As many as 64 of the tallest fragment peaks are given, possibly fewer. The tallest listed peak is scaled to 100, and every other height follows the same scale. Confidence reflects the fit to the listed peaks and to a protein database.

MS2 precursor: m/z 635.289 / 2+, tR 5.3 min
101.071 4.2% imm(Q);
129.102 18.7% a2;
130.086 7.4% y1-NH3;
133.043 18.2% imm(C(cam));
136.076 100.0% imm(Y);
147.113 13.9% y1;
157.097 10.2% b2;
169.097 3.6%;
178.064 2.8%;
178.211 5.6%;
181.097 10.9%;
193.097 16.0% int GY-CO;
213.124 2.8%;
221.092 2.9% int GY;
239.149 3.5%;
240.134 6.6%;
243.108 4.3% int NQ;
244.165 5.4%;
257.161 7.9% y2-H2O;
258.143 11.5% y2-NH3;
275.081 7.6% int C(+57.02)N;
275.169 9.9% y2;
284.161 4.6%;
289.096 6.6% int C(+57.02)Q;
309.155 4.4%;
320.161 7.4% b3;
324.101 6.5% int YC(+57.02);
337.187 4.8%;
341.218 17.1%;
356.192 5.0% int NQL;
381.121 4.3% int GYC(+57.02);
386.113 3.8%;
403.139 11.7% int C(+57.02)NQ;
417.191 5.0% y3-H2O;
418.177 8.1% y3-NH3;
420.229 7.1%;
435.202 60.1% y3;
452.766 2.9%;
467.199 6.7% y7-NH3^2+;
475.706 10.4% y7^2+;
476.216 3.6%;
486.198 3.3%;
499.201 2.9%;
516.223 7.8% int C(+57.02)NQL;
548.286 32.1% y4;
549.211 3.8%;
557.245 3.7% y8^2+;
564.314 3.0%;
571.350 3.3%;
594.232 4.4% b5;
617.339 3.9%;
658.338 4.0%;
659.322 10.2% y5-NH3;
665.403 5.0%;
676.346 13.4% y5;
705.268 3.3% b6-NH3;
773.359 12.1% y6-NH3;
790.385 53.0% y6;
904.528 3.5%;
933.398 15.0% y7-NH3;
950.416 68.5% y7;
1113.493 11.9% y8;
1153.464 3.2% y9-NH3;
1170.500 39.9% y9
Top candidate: VGYC(+57.02)NQLC(+57.02)QK [99%]
Modified residues: carbamidomethylation on C4 and carbamidomethylation on C8 | Chemical formula: C52H84N16O17S2 | Calculated monoisotopic mass: 1268.5642 Da | Cleavages seen: 9 of 9 | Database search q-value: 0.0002 | Observed mass: 1268.563 Da | Order not fixed by the main ion series: none

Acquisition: Experimental condition: material: cells. Proteolysis was carried out with trypsin. MS instrument: Orbitrap Fusion Lumos.